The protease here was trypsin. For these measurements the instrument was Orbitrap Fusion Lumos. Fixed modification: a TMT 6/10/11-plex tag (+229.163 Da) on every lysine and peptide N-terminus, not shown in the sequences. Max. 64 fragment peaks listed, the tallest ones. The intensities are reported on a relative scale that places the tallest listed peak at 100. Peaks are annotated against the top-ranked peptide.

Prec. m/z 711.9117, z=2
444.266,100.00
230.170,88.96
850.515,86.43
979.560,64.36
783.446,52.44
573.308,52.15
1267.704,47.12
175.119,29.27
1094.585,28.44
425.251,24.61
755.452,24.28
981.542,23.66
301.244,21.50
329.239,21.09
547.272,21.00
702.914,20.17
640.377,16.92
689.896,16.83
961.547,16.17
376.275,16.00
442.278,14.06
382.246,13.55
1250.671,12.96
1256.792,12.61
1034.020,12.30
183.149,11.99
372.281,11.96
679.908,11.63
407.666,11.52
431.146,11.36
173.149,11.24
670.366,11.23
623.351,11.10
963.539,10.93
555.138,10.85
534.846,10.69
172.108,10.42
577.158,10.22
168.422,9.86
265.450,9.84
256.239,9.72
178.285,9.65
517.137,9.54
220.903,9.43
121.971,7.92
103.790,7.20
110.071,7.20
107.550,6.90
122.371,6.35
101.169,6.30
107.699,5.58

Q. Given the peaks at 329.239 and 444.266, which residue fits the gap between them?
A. A gap of 115.027 fits aspartate (D), residue mass 115.027.

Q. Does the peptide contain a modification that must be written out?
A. Negative.

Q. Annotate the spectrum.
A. 175.119 y1 +R, 442.278 y4 +PLG, 640.377 y6 +PT, 850.515 y8 +PL, 979.560 y9 +E, 1094.585 y10 +D, 329.239 b1 +V, 444.266 b2 +D, 573.308 b3 +E, 670.366 b4 +P, 783.446 b5 +L, 981.542 b7 +PT, 425.251 y4-17, 623.351 y6-17, 961.547 y9-18, 963.539 b7-18, 301.244 a1, 755.452 a5, 230.170 whole tag

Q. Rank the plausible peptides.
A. VDEPLPTPLGR
Assignment confidence: almost certain